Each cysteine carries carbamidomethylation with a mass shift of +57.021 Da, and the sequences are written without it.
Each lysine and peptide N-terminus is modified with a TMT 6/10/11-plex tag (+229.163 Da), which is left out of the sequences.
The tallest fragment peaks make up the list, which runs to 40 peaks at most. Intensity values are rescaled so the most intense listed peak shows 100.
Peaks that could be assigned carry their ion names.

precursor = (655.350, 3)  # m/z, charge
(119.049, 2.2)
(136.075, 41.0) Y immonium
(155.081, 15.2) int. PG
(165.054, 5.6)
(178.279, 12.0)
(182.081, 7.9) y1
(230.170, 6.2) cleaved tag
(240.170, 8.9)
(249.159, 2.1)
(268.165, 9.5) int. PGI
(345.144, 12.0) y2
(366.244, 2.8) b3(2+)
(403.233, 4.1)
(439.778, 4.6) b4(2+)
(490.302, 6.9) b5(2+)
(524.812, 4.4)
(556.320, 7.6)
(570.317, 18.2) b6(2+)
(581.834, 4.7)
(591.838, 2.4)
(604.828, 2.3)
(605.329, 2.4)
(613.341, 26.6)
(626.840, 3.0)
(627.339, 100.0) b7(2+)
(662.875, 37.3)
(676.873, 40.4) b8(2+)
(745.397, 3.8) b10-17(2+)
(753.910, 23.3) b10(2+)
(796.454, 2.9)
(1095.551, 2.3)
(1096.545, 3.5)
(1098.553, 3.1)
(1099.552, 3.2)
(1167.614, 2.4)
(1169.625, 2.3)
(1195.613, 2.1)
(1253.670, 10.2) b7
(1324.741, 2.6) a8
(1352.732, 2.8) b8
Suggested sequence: SGKFTCNVPGIYY
Confidence in the match: 0.99
Chemical formula: C85[13C]8H140N18[15N]2O24S; Calculated monoisotopic mass: 1963.0279 Da; Matched intensity: 68%; Observed mass: 1963.028 Da; Termini: one end was not made by the enzyme; Order not shown by the fragments: S1-K3, P9-G10

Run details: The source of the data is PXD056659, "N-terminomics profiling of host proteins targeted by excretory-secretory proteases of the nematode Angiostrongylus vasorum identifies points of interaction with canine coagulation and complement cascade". Species in the dataset: Canis lupus familiaris and Angiostrongylus vasorum. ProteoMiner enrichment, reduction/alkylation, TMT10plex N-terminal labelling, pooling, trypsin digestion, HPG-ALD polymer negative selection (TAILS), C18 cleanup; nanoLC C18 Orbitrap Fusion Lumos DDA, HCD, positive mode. Conditions of this sample: material: plasma (citrate); health: healthy; tmt channels: Angiostrongylus vasorum ESP-treated and PBS control, 5 dogs each; extract: post-polymer N-terminal peptides (TAILS). Proteins were proteolysed with trypsin. Setup: Orbitrap Fusion Lumos, HCD.